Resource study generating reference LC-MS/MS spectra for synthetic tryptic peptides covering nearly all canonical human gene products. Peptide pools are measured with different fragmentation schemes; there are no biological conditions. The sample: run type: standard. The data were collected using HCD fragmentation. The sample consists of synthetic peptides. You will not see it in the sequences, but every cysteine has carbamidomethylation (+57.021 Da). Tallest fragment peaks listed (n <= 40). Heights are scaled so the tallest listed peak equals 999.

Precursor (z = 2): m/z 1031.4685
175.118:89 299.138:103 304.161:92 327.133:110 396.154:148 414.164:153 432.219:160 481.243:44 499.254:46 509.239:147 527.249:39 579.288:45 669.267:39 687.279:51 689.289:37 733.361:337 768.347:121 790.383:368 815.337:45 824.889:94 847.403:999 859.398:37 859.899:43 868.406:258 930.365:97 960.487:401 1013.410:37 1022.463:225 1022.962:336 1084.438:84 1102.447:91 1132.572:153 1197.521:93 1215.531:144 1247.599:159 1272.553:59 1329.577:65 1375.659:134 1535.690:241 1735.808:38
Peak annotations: {"y1 +R": 175.118, "y2 +E": 304.161, "y3 +Q": 432.219, "y4 +F": 579.288, "y6 +PG": 733.361, "y7 +G": 790.383, "y8 +G": 847.403, "y9 +L": 960.487, "y11 +TA": 1132.572, "y12 +D": 1247.599, "y13 +Q": 1375.659, "y14 +C": 1535.690, "y14++": 768.347, "y15++ +I": 824.889, "y16 +S": 1735.808, "y16++": 868.406, "b2 +YY": 327.133, "b3 +S": 414.164, "b4 +I": 527.249, "b5 +C": 687.279, "b6 +Q": 815.337, "b7 +D": 930.365, "b9 +TA": 1102.447, "b10 +L": 1215.531, "b11 +G": 1272.553, "b12 +G": 1329.577, "y16-H2O++": 859.398, "y16-NH3++": 859.899, "b3-H2O": 396.154, "b4-H2O": 509.239, "b5-H2O": 669.267, "b9-H2O": 1084.438, "b10-H2O": 1197.521, "a2": 299.138, "a4": 499.254, "p-H2O++": 1022.463, "p-NH3++": 1022.962}
Hits:
- YYSICQDTALGGPGFQER [high, 99%]
Elemental formula: C90H132N24O30S
Theoretical neutral mass: 2060.9262 Da
Precursor mass error: -1.8 ppm
Intensity explained: 98%
Bonds covered: 14 of 17
Observed mass: 2060.922 Da
Residues whose order the peaks leave open: T8-A9, P13-G14